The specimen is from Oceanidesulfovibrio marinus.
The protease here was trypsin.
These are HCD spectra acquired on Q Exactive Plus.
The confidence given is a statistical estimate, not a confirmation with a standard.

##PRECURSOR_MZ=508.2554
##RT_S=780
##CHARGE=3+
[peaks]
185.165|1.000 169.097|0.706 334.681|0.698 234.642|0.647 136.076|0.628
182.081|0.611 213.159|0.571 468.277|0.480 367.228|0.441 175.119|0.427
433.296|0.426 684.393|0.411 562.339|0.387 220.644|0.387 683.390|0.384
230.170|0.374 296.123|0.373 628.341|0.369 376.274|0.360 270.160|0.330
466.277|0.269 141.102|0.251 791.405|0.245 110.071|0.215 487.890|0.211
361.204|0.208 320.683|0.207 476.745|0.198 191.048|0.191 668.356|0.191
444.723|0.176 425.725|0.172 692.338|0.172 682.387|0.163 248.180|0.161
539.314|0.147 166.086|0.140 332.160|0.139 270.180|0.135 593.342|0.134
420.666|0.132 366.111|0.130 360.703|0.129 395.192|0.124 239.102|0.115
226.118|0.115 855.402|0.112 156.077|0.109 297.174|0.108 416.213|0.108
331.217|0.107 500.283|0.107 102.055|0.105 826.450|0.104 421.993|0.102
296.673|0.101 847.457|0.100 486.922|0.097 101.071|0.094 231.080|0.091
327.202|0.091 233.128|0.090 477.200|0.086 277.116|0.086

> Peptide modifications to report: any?
Yes, specifically a TMT 6/10/11-plex tag on the N-terminus and oxidation on M8.

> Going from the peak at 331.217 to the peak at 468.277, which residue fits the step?
Taking the difference yields 137.060, in agreement with histidine (H), residue mass 137.059.

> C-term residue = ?
It is arginine (R).

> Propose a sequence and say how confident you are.
[TMT6plex]-THAEYGAM[Oxidation]LER 99%

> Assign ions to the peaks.
175.119 y1 | 692.338 y6 | 855.402 y7 | 331.217 b1 | 468.277 b2 | 234.642 b2²⁺ | 539.314 b3 | 270.160 b3²⁺ | 668.356 b4 | 334.681 b4²⁺ | 416.213 b5²⁺ | 444.723 b6²⁺ | 500.283 y4-CH4SO | 628.341 y6-CH4SO | 791.405 y7-CH4SO | 486.922 p-CH4SO³⁺ | 102.055 Imm-E | 110.071 Imm-H | 136.076 Imm-Y | 230.170 intact tag